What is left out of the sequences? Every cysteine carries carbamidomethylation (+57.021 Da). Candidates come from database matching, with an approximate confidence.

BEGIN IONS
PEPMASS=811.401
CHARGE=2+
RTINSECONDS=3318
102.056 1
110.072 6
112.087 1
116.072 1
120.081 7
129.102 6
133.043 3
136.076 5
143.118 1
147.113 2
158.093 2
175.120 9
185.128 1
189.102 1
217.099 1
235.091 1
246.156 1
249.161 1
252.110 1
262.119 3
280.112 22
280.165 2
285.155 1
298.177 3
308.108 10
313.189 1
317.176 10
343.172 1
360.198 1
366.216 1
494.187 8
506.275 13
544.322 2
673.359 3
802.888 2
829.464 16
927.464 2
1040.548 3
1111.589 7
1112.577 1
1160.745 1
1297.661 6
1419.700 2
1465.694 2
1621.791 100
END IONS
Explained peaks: 175.12 y1, 246.16 y2, 360.20 y3, 544.32 y5, 673.36 y6, 829.46 y7, 308.11 b2, 494.19 b3, 158.09 y1-NH3, 343.17 y3-NH3, 927.46 y8-NH3, 1040.55 y9-NH3, 1111.59 y10-NH3, 1297.66 y11-NH3, 133.04 a1, 280.11 a2, 802.89 p-NH3++, 1621.79 p, 102.06 Imm-E, 112.09 Imm-R-NH3, 120.08 Imm-F
Sequence: CFWALDRELANAR
Confidence in the match: 99%
Other candidates: none
Chemical formula: C71H108N22O20S | Bonds covered: 8 of 12 | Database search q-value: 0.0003 | Order not fixed by the main ion series: C1-F2, A4-D6, L9-A10

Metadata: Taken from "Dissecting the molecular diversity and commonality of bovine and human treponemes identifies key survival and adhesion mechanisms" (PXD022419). Cell pellets lysed in SDS/DTT with heating and sonication, FASP digestion with trypsin, desalted; nanoLC on a 50 cm C18 column with a 90 min gradient; Q Exactive data-dependent top-10 HCD. Enzyme used for proteolysis: trypsin. Source instrument: Q Exactive.